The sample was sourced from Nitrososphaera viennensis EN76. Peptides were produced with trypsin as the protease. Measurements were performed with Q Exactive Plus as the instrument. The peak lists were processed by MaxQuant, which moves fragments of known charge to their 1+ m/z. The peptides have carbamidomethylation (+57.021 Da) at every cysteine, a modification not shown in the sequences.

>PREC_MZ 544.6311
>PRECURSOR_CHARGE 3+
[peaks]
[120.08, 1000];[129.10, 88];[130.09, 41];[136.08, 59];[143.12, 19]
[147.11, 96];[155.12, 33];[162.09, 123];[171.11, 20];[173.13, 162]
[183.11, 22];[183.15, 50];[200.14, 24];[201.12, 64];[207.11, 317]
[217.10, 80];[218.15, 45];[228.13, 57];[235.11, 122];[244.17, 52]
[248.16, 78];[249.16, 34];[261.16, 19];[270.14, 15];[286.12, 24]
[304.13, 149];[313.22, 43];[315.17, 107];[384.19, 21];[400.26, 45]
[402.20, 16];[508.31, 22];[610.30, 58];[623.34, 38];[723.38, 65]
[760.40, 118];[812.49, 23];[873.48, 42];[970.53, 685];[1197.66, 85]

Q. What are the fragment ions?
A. y1 +K (147.11), y2 +T (248.16), y4 +FI (508.31), y5 +D (623.34), y6 +H (760.40), y7 +L (873.48), y8 +P (970.53), y11 +GGI (1197.66), b2 +FS (235.11), y1-H2O (129.10), y1-NH3 (130.09), b2-H2O (217.10), b3-H2O (304.13), a2 (207.11), int LG-CO (143.12), int LG (171.11), int SL-CO (173.13), int SL-H2O (183.11), int SL (201.12), int LGG (228.13), int FI (261.16), int SLGG (315.17), int PLHDF (610.30), int PLHDFI (723.38), imm. F (120.08)

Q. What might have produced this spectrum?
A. FSSLGGIPLHDFITK
ID confidence: 0.99
Other candidates: nothing close